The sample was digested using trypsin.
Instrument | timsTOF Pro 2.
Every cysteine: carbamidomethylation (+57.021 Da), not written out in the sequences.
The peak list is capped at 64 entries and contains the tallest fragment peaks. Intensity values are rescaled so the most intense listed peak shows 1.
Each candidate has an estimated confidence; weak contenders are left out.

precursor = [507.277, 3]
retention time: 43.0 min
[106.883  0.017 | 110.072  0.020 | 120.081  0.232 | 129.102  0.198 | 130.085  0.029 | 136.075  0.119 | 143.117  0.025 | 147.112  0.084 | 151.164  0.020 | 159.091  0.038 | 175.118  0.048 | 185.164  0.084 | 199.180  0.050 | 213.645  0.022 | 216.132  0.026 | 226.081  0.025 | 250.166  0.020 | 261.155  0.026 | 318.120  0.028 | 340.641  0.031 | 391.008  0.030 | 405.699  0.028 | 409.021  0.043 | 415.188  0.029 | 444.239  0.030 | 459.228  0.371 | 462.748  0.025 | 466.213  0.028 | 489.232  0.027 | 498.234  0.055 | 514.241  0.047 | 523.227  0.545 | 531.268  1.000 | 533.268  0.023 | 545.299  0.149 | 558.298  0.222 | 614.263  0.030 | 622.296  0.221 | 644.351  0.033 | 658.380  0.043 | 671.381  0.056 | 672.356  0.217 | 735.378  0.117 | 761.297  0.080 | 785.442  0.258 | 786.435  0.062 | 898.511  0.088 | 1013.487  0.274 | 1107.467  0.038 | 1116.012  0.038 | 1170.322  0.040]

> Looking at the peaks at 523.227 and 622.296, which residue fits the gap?
Delta = 99.069; match: valine (V) (residue mass 99.068).

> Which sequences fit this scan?
SKIDEVILVGGM(+15.99)SR, probability 0.99

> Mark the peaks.
* 175.118 = y1
* 216.132 = b2
* 444.239 = b4
* 459.228 = y5-CH4SO
* 466.213 = y4
* 523.227 = y5
* 558.298 = y6-CH4SO
* 622.296 = y6
* 671.381 = y7-CH4SO
* 672.356 = b6
* 735.378 = y7
* 785.442 = b7
* 898.511 = b8

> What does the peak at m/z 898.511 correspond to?
Ion: b8. m/z: 898.511. Corresponds to the first 8 residues (SKIDEVIL), charge 1+.

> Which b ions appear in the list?
b2, b4, b6, b7 and b8.

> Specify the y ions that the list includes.
y1, y4, y5, y6 and y7.